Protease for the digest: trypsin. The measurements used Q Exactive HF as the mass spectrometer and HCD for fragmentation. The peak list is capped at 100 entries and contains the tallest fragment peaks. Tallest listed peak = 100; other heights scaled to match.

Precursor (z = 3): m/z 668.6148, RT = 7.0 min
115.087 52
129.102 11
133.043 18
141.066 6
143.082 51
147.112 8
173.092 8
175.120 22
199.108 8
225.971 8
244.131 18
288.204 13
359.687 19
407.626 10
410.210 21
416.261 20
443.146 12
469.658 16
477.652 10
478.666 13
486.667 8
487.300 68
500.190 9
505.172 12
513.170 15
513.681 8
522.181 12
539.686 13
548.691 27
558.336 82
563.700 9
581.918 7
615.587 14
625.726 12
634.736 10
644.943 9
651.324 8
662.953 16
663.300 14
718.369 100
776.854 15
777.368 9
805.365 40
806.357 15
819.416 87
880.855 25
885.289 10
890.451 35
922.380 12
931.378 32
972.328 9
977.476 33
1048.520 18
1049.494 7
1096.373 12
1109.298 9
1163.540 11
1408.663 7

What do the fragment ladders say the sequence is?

Given a precursor m/z of 668.6148 and a charge of 3+, the neutral mass equals 2002.823 Da.

y series, reading in from the C-terminus, initial value water plus a proton (19.018):
y1 175.120: +156.102 = R
y2 288.204: +113.084 = L/I
y3 416.261: +128.057 = Q
y4 487.300: +71.039 = A
y5 558.336: +71.036 = A
y6 718.369: +160.033 = C(+57.02)
y7 819.416: +101.047 = T
y8 890.451: +71.035 = A
y9 977.476: +87.025 = S
y10 1048.520: +71.044 = A
y11 1163.540: +115.020 = D
Between the last y ion and the whole peptide (MH+): 840.29 = an unresolved gap

Reading the b ions from the N-terminus, with a proton (1.007) as the start:
b2 143.082: +142.075 = maybe A + A
b3 244.131: +101.049 = T

Given the precursor mass, the b ion at 244.131 and the y ion at 1163.540 break bonds that are 597.17 apart: an unresolved gap

What the steps support is {142.075}T{597.17}DASATC(+57.02)AAQLR; they leave the rest open. Mass does not tell L from I, so L stands for either.

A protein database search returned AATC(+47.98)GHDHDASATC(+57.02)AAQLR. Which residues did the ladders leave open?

AA weighs 142.074, for the gap of 142.075.
C(+47.98)GHDH weighs 597.160, for the gap of 597.17.
The whole peptide comes to 2002.822 Da, against 2002.823 measured.

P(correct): 90%
Identified fragments:
115.087 a2
133.043 Imm-C(cam)
143.082 b2
173.092 int. AT
175.120 y1
244.131 b3
288.204 y2
359.687 y6 2+
410.210 y7 2+
416.261 y3
469.658 b9-H2O 2+
478.666 b9 2+
487.300 y4
505.172 b10-H2O 2+
548.691 b11-H2O 2+
558.336 y5
634.736 b13-H2O 2+
718.369 y6
776.854 y14 2+
805.365 y15 2+
819.416 y7
880.855 y16 2+
890.451 y8
922.380 y17-H2O 2+
931.378 y17 2+
977.476 y9
1048.520 y10
1096.373 b11-H2O
1163.540 y11